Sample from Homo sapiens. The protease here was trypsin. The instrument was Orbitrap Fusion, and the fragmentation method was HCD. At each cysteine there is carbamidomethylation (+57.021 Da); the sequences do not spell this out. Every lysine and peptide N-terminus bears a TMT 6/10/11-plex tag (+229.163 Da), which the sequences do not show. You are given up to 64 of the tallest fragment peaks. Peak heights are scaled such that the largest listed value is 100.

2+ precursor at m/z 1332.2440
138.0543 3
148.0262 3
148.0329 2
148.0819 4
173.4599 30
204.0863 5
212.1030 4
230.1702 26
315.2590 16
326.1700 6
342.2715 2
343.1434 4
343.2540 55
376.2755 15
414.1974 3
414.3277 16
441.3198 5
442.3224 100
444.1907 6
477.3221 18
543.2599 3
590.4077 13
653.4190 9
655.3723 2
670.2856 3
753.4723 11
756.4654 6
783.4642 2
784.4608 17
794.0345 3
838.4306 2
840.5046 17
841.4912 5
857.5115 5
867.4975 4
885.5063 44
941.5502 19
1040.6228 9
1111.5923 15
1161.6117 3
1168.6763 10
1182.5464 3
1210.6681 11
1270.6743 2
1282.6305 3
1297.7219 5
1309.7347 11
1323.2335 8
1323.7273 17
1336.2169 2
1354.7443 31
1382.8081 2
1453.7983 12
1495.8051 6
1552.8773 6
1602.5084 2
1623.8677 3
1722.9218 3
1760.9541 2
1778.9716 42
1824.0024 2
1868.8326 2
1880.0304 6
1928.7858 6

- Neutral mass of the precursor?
  Multiplying (m/z − 1.00728) by 2 gives a neutral mass of 2662.473 Da.

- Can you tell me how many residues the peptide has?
  20 amino acid residues.

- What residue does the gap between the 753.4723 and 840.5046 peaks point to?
  A difference of 87.0323 is observed; it matches serine (S), residue mass 87.0320.

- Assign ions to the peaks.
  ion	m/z
y1	376.28
y2	477.32
y3	590.41
y4	753.47
y5	840.50
y6	941.55
y7	1040.62
y8	1168.68
y9	1297.72
y10	1354.74
y11	1453.80
y12	1552.88
y14	1778.97
y15	1880.03
b1	343.25
b2	442.32
b4	653.42
b5	784.46
b6	885.51
b8	1111.59
b9	1210.67
b10	1309.73
b12	1495.81
b13	1623.87
b14	1722.92
y14-H2O	1760.95
b6-H2O	867.50
a1	315.26
a2	414.33
a5	756.47
a6	857.51
precursor-H2O 2+	1323.23
precursor-NH3 2+	1323.73
int(PN)	212.10
int(PEV)	326.17
int(PNM)	343.14
int(VGEQ)	414.20
int(PNMT)	444.19
int(PNMTPE)	670.29
cleaved tag	230.17

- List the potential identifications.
  LVPNMTPEVVGEQVTSYLTK
Confidence in the match: confident

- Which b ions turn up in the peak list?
  b1, b2, b4, b5, b6, b8, b9, b10, b12, b13 and b14.

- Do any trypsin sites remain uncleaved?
  No missed cleavages.

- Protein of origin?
  Cytosolic non-specific dipeptidase (CNDP2, Q96KP4), residues 344 to 363.